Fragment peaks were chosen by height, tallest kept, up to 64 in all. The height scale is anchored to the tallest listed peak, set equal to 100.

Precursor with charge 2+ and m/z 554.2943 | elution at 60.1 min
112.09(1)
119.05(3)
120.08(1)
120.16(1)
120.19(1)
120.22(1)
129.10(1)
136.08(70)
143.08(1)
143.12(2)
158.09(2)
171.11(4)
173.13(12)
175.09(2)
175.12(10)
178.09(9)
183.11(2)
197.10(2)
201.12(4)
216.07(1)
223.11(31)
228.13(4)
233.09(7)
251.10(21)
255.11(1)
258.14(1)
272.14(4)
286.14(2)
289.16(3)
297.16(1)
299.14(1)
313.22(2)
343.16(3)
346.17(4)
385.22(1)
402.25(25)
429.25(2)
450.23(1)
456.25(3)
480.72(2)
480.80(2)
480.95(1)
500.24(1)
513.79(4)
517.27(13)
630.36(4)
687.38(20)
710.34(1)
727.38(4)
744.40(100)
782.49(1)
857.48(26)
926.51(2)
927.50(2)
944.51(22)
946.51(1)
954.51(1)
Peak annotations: {"175.12": "y1 +R", "289.16": "y2 +N", "402.25": "y3 +L", "517.27": "y4 +D", "630.36": "y5 +L", "687.38": "y6 +G", "744.40": "y7 +G", "857.48": "y8 +I", "429.25": "y8^2+", "944.51": "y9 +S", "251.10": "b2 +YS", "158.09": "y1-NH3", "272.14": "y2-NH3", "385.22": "y3-NH3", "500.24": "y4-NH3", "727.38": "y7-NH3", "926.51": "y9-H2O", "233.09": "b2-H2O", "346.17": "b3-H2O", "223.11": "a2", "143.12": "int(IG-CO)", "171.11": "int(IG)", "173.13": "int(SI-CO)", "183.11": "int(SI-H2O)", "201.12": "int(SI)", "228.13": "int(LN)", "258.14": "int(SIG)", "286.14": "int(GLD)", "343.16": "int(DLN)", "456.25": "int(LDLN)", "112.09": "imm. R-NH3", "136.08": "imm. Y"}
Proposed peptide: YSIGGLDLNR
Certainty: firm, 99%
Chemical formula: C48H78N14O16
Theoretical neutral mass: 1106.5720 Da
Mass error: +1.8 ppm
Share of listed intensity explained: 90%
Bonds covered: 9 of 9
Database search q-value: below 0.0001
Neutral mass: 1106.574 Da
Order not fixed by the main ion series: none

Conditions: Source organism: Drosophila melanogaster. Enzyme: trypsin. Precursors were fragmented using HCD; instrument: Q Exactive.